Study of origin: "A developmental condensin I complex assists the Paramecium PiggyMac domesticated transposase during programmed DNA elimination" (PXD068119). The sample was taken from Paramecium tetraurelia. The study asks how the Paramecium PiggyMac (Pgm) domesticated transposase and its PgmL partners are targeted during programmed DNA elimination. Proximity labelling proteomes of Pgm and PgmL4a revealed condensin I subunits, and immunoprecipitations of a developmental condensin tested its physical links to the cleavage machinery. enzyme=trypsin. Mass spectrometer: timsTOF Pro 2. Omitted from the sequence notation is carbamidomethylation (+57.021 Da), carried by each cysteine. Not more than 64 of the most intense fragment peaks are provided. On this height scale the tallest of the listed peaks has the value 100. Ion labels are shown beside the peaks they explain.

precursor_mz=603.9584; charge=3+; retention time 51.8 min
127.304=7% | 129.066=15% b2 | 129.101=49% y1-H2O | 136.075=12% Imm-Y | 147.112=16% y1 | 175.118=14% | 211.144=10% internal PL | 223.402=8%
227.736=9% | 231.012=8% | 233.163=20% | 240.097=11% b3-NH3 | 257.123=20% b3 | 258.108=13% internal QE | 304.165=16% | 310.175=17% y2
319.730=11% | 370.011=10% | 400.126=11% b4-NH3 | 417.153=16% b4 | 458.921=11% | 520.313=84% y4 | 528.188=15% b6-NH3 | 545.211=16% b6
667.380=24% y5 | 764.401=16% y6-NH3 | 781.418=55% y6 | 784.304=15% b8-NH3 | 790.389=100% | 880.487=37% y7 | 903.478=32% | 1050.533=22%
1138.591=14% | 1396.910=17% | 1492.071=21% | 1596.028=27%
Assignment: AGQCGAQQEVNFPLYK
Confidence: near certain, 99%
Molecular formula: C79H120N22O25S; Calculated mass: 1808.8516 Da; Error: +1.0 ppm; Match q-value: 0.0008; Precursor neutral mass: 1808.853 Da; Residues the ladder does not order: A1-G2, G5-A6, Q7-E9, P13-L14